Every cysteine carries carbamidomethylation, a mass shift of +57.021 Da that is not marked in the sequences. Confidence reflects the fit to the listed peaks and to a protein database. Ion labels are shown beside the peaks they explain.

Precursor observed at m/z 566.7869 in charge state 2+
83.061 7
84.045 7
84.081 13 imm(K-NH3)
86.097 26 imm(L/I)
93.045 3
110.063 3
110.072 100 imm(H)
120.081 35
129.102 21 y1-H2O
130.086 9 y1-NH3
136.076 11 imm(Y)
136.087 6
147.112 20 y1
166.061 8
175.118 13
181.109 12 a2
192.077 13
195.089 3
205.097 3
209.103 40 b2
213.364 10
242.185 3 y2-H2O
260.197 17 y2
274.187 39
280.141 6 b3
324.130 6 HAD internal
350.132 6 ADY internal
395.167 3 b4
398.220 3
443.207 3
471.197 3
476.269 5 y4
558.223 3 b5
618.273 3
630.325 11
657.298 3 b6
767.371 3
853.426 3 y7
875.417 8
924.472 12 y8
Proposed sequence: AHADYVTDLK (confidence 99%)
Elemental formula: C50H77N13O17; Theoretical neutral mass: 1131.5560 Da; Intensity explained: 63%; Bonds covered: 7 of 9; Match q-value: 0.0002

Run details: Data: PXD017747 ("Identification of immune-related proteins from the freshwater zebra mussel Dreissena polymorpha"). The sample analysed here came from Dreissena polymorpha. Peptides were produced with trypsin as the protease. Instrument of acquisition: Q Exactive HF.